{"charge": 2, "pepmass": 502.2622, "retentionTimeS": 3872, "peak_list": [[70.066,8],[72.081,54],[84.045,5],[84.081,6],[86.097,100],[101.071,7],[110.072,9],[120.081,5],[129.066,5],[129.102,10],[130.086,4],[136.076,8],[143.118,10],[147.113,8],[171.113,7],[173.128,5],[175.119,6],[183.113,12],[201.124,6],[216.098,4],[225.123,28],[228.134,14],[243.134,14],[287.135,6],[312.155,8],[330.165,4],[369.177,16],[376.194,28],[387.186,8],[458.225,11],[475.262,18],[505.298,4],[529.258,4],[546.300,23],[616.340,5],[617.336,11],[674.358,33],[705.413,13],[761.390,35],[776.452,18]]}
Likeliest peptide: (+42.01)-SISGAAVGSGR (secure, 99%)
Modified residues: acetylation on the N-terminus
Formula: C40H70N14O16
Error: +0.4 ppm
Share of listed intensity explained: 82%
Order taken from the database: S1-I2, G8-G10
Explained peaks:
86.097  immonium L/I
72.081  immonium V
761.390  y9
674.358  y8
376.194  y4
225.123  b2-H2O
546.300  y6
475.262  y5
369.177  b4-H2O
228.134  int AVG
243.134  b2
183.113  int IS-H2O
458.225  b5
617.336  y7
143.118  int AV-CO
387.186  b4
312.155  b3-H2O
171.113  int AV
101.071  int GA-CO
175.119  y1
287.135  int SGAA
201.124  int IS
129.066  int GA
173.128  int IS-CO
216.098  int SGA
330.165  b3
529.258  b6

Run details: The sample is from Arabidopsis thaliana. The protease used was trypsin. The peptides were measured on Q Exactive Plus.